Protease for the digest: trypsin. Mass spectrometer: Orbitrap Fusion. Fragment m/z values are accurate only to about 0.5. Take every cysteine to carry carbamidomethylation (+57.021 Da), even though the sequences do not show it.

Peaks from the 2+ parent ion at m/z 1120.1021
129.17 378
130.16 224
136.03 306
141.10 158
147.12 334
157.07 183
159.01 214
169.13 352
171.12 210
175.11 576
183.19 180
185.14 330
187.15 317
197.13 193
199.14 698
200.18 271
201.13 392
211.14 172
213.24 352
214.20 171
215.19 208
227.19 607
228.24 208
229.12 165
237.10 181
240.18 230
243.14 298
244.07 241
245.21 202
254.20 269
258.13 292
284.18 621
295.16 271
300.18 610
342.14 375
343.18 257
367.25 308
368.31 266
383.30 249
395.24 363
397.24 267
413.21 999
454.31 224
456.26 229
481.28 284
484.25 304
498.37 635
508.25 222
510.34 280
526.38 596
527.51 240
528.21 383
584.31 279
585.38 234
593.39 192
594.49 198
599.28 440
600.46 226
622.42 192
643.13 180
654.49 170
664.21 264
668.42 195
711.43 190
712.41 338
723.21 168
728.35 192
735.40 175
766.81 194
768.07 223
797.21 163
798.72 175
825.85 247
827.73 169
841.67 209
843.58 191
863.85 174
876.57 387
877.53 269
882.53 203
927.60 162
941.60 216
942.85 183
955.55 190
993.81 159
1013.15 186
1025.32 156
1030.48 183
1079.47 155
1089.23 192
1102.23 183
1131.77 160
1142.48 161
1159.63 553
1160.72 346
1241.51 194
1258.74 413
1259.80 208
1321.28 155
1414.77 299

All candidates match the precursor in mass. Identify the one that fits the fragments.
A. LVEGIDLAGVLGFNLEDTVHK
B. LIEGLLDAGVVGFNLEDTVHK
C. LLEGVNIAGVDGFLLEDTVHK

Option B. Matched b and y ions stand at 12 for A, 18 for B and 10 for C.

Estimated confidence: very strong, 99%
Peak assignments:
ion	m/z
y1-H2O	129.17
y1	147.12
a2	199.14
b2	227.19
y2	284.18
y3	383.30
b4-H2O	395.24
b4	413.21
y4	484.25
a5	498.37
b5-H2O	508.25
b5	526.38
b5 M+1	527.51
y5	599.28
y5 M+1	600.46
y6	728.35
b9	882.53
y8	955.55
y10	1159.63
y10 M+1	1160.72
y11	1258.74
y11 M+1	1259.80
y13	1414.77